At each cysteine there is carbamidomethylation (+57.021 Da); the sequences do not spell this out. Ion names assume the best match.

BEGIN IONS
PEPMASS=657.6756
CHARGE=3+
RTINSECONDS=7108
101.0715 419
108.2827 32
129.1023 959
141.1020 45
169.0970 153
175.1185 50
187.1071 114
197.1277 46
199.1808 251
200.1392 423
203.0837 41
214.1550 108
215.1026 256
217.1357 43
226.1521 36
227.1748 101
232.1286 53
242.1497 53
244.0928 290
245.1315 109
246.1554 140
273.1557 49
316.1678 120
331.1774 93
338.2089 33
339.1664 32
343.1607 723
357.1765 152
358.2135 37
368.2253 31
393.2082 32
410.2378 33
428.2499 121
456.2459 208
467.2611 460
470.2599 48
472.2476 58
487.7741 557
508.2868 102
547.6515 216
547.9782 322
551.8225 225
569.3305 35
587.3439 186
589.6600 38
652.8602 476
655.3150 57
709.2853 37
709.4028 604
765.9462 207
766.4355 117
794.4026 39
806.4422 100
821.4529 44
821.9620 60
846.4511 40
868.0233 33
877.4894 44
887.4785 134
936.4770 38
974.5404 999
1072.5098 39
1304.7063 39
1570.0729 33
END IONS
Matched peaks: 1072.51 (y11+) | 936.48 (y18++) | 215.10 (b2+ +VD) | 343.16 (b3+ +Q) | 456.25 (b4+ +I) | 569.33 (b5+ +I) | 129.10 (y1-H2O+) | 273.16 (y3-H3PO4+) | 467.26 (y5-H3PO4+) | 877.49 (y10-H3PO4+) | 974.54 (y11-H3PO4+) | 487.77 (y11-H3PO4++) | 551.82 (y12-H3PO4++) | 587.34 (y13-H3PO4++) | 1304.71 (y14-H3PO4+) | 652.86 (y14-H3PO4++) | 709.40 (y15-H3PO4++) | 765.95 (y16-H3PO4++) | 187.11 (a2+) | 428.25 (a4+) | 141.10 (int PA-CO) | 169.10 (int PA) | 199.18 (int II-CO) | 200.14 (int AK) | 203.08 (int MA) | 214.16 (int QI-CO) | 217.14 (int IM-CO) | 227.17 (int II) | 242.15 (int QI) | 244.09 (int DQ) | 245.13 (int IM) | 316.17 (int IMA) | 331.18 (int MAK) | 357.18 (int DQI) | 358.21 (int IIM) | 470.26 (int DQII) | 508.29 (int PAGGPK) | 101.07 (Q immonium)
Assignment: VDQIIMAKPAGGPKPPS[Phospho]GK
Confidence in the match: 99%
Other contenders: none in contention
Precursor error: -0.5 ppm | Explained intensity: 83% | Source protein: T-complex protein 1 subunit theta (CCT8, P50990) | Protein positions: 521-539 | Organism: Homo sapiens

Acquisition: The sample originates from Homo sapiens. Conditions of this sample: health: multiple myeloma; strain: AMO-1; extract: phosphopeptide enrichment (Fe3+-IMAC). Enzymatic digestion was performed using trypsin. Spectra were acquired by HCD fragmentation; the instrument was Q Exactive Plus.